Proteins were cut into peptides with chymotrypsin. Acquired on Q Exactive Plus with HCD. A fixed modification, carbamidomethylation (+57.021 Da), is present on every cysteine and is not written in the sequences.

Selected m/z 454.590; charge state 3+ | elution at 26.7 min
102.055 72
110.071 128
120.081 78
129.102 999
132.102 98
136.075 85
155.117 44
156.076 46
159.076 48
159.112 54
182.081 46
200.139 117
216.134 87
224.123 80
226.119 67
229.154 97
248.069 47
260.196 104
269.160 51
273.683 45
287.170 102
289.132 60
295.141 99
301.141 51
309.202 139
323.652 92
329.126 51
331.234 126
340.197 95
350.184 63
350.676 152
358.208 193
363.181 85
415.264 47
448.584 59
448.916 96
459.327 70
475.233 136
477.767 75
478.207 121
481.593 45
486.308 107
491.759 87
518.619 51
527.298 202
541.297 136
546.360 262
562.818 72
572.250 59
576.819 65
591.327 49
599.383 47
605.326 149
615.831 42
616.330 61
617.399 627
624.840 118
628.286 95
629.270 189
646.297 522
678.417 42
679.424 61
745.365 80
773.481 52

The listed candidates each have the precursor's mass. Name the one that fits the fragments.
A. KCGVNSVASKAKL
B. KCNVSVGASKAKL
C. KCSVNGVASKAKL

C, namely KCSVNGVASKAKL. The counts of b and y ions that match are 13 for A, 13 for B and 16 for C.

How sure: almost certain, 99%
Peak identities:
y1 132.102
y2 260.196
y3 331.234
y4 459.327
y5 546.360
y5 2+ 273.683
y6 617.399
y6 2+ 309.202
y8 773.481
b2 289.132
b4 475.233
b5 2+ 295.141
b6 646.297
b6 2+ 323.652
b7 745.365
b12 2+ 615.831
y6-H2O 599.383
b5-NH3 572.250
b6-H2O 628.286
b6-NH3 629.270
prec-H2O 3+ 448.584
prec-NH3 3+ 448.916
AS internal 159.076
KA internal 200.139
SK internal 216.134
CS internal 248.069
ASK-H2O internal 269.160
ASK internal 287.170
ASKA internal 358.208
SKAK internal 415.264
b12 2+ isotope 616.330